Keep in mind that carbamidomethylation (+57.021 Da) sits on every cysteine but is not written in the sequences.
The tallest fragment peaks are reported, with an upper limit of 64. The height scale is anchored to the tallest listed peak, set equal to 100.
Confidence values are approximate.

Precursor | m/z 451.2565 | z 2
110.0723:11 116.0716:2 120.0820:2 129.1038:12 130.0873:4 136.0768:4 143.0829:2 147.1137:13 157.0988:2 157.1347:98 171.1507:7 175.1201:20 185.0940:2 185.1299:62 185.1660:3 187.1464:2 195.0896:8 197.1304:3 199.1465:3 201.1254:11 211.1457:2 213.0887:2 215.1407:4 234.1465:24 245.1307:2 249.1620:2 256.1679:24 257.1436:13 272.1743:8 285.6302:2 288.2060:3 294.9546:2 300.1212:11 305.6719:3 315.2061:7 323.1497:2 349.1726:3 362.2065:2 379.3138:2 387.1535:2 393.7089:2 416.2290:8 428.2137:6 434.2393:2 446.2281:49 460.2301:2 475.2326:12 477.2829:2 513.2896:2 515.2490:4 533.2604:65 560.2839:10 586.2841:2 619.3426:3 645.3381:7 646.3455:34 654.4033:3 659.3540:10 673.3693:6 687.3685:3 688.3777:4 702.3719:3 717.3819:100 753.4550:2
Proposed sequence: ALAISPDSK - 0.99
Molecular formula: C39H68N10O14
Monoisotopic mass: 900.4916 Da
Intensity explained: 72%
Neutral mass: 900.498 Da
Order not shown by the fragments: A1-L2
Fragment matches:
y1-18	129.10
y1-17	130.09
y1	147.11
SP-28 internal	157.10
a2	157.13
SP internal	185.09
b2	185.13
IS internal	201.13
PD internal	213.09
y2	234.15
b3	256.17
SPD internal	300.12
y3	349.17
SPDS internal	387.15
y4-18	428.21
y4	446.23
y5-18	515.25
y5	533.26
y6	646.35
y7	717.38

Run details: The biological material was derived from Homo sapiens. The spectra were recorded with HCD fragmentation.